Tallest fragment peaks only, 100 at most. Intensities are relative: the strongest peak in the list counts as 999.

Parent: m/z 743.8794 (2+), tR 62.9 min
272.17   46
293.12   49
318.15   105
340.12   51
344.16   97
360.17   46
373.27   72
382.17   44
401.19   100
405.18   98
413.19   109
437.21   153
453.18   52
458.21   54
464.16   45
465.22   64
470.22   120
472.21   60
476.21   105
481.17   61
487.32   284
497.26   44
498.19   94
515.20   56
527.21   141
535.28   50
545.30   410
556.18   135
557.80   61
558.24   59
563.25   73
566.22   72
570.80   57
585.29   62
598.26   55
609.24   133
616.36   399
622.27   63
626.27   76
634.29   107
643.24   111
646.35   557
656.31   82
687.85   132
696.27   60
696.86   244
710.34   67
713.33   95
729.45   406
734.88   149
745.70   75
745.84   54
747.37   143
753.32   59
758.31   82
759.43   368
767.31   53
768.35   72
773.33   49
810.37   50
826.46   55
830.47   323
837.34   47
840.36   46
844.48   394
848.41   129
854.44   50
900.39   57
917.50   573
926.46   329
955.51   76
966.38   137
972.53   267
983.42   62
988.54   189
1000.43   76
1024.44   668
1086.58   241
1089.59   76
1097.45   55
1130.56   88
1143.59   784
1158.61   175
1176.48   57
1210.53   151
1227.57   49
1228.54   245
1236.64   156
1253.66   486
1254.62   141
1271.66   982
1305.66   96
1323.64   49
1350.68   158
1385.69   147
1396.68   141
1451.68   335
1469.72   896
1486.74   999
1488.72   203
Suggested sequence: TNQGNQDLENLIK (prob. 99%)
Modified residues: none | Elemental formula: C61H103N19O24 | Explained intensity: 38% | Cleavages seen: 10 of 12 | Organism: Homo sapiens | Order taken from the database: N10-L11, I12-K13
Peaks accounted for: 487.32 = y4, 616.36 = y5, 729.45 = y6, 844.48 = y7, 972.53 = y8, 1086.58 = y9, 1143.59 = y10, 1271.66 = y11, 1385.69 = y12, 344.16 = b3, 758.31 = b7, 1000.43 = b9, 1227.57 = b11, 826.46 = y7-H2O, 955.51 = y8-NH3, 535.28 = y9-NH3^2, 1253.66 = y11-H2O, 1254.62 = y11-NH3, 498.19 = b5-NH3, 1097.45 = b10-NH3, 1210.53 = b11-NH3, 734.88 = parent-H2O^2, 1486.74 = parent

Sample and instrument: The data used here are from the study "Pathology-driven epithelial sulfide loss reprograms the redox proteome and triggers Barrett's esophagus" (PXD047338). Biological source: Homo sapiens. Recorded for this sample: material: esophageal biopsy. The digesting enzyme was trypsin. MS instrument: timsTOF Pro 2.